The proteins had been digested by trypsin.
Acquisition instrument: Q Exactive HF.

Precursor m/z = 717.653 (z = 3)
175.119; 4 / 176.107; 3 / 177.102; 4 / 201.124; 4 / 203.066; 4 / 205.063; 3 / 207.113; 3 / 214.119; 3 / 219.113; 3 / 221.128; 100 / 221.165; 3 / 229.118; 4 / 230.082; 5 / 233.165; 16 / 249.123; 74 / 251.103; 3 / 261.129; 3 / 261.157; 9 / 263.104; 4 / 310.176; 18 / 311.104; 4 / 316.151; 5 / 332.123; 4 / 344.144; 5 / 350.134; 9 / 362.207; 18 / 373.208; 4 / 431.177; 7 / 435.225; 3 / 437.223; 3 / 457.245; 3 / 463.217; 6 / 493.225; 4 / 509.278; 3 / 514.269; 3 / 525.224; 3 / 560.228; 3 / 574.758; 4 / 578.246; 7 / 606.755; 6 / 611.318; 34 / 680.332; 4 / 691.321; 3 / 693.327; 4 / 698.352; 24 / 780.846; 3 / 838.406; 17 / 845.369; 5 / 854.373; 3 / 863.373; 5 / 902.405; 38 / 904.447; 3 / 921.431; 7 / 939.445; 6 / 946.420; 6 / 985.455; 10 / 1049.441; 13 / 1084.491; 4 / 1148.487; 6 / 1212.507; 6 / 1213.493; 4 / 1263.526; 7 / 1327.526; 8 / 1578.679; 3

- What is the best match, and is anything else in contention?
  1) TFIFSDLDYM(ox)GM(ox)SPGFYK: near certain, 99%

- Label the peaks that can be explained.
  201.124 is internal-DL-CO; 203.066 is internal-SD; 205.063 is internal-M(ox)G; 221.128 is a2; 229.118 is internal-DL; 233.165 is internal-FI-CO; 249.123 is b2; 261.157 is internal-FI; 310.176 is y2; 311.104 is internal-YM(ox); 316.151 is internal-SDL; 332.123 is internal-FSD-H2O; 344.144 is internal-DLD; 350.134 is internal-FSD; 362.207 is b3; 431.177 is internal-SDLD; 457.245 is y3; 463.217 is internal-IFSD; 493.225 is y9-CH4SO++; 509.278 is b4; 514.269 is y4; 525.224 is y9++; 574.758 is y10-CH4SO++; 606.755 is y10++; 611.318 is y5; 693.327 is b6-H2O; 698.352 is y6; 838.406 is y8-CH4SO; 902.405 is y8; 921.431 is b8-H2O; 939.445 is b8; 1049.441 is y9; 1084.491 is b9-H2O; 1212.507 is y10; 1263.526 is y11-CH4SO; 1327.526 is y11; 1578.679 is y14-CH4SO

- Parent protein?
  Tryptophan--tRNA ligase, cytoplasmic (WARS1, P17248), residues 237 to 254.

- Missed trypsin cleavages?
  None.